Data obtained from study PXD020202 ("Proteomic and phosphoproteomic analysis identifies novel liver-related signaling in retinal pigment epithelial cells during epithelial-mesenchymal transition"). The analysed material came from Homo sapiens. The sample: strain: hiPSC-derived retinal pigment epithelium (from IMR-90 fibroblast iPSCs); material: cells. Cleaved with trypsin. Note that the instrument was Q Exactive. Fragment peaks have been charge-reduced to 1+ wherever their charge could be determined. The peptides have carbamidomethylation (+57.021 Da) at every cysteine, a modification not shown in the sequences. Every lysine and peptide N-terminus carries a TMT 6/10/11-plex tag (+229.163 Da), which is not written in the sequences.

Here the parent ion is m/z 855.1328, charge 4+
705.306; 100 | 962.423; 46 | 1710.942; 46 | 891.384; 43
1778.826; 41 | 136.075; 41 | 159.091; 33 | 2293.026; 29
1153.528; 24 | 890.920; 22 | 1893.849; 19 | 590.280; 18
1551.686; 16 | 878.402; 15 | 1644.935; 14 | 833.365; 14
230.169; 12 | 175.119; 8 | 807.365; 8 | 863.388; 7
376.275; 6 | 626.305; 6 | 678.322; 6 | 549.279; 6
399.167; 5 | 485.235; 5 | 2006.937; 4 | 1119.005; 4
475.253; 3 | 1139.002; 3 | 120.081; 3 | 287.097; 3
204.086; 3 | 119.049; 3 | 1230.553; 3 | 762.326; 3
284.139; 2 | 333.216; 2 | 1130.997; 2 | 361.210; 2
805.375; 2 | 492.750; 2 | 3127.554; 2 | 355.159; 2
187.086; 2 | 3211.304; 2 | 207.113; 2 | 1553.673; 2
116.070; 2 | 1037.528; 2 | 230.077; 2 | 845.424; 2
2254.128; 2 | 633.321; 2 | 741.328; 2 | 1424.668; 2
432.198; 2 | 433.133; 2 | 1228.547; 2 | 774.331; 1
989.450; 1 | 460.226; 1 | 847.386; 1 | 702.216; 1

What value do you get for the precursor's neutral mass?
3416.502 Da, the result of (m/z minus 1.00728) times 4.

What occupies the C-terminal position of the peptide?
That is arginine (R).

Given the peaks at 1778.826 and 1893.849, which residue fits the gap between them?
For a gap of 115.023, the match is aspartate (D), with residue mass 115.027.

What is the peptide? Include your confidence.
MNDDWAYGNDIDARPWDFQAEECTLR (0.99)

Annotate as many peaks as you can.
175.119 is y(1)+; 549.279 is y(4)+; 678.322 is y(5)+; 807.365 is y(6)+; 878.402 is y(7)+; 1153.528 is y(9)+; 1551.686 is y(12)+; 1778.826 is y(14)+; 1893.849 is y(15)+; 2006.937 is y(16)+; 2293.026 is y(19)+; 1228.547 is y(20)++; 361.210 is b(1)+; 475.253 is b(2)+; 590.280 is b(3)+; 705.306 is b(4)+; 891.384 is b(5)+; 962.423 is b(6)+; 333.216 is a(1)+; 863.388 is a(5)+; 230.077 is int ND; 284.139 is int PW; 287.097 is int GND; 399.167 is int PWD; 120.081 is Imm-F; 136.075 is Imm-Y; 159.091 is Imm-W; 230.169 is cleaved tag

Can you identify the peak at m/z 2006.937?
You are looking at y(16)+ at m/z 2006.937, which corresponds to the last 16 residues (IDARPWDFQAEECTLR), charge 1+.

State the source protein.
Striatin-interacting protein 2 (STRIP2, Q9ULQ0), residues 743 to 768.

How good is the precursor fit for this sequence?
-0.2 ppm, based on a calculated m/z of 855.1330.